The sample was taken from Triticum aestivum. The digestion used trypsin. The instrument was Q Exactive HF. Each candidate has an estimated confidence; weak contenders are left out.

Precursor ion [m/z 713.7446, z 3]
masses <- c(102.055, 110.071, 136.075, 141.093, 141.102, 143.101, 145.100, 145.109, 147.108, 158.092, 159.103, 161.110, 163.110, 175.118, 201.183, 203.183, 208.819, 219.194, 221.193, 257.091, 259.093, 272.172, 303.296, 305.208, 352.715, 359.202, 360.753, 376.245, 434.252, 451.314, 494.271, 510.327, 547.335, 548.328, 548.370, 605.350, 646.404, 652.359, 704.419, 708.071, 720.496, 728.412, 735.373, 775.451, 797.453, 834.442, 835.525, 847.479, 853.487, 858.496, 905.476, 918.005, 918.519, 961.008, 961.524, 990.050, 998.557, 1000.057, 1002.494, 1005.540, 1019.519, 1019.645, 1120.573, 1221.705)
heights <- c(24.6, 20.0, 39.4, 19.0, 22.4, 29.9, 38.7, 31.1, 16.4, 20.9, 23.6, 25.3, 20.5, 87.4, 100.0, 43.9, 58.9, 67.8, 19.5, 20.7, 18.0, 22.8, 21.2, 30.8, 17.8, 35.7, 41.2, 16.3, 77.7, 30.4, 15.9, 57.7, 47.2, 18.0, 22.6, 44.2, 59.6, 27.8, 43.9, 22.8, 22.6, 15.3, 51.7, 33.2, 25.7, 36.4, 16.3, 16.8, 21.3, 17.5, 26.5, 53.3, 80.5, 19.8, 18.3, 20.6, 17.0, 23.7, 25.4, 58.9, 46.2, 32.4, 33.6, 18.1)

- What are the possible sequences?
  [iTRAQ8plex]-ELVSNASDALDK[iTRAQ8plex]LR, probability 0.99

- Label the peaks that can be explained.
  y1 +R	175.118
y3 +K[iTRAQ8plex]L	720.496
y3(2+)	360.753
y4 +D	835.525
y6 +AL	1019.645
y6(2+)	510.327
y8 +SD	1221.705
y13(2+)	853.487
b1 +[iTRAQ8plex]-E	434.252
b2 +L	547.335
b3 +V	646.404
b5 +SN	847.479
b6 +A	918.519
b7 +S	1005.540
b8 +D	1120.573
y1-17	158.092
b12-17(2+)	918.005
parent-17(3+)	708.071
imm. E	102.055
intact tag	305.208

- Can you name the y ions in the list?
  y1, y3, y4, y6, y8 and y13.

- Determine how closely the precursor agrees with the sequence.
  Error in ppm: -1.7 (calculated m/z 713.7458).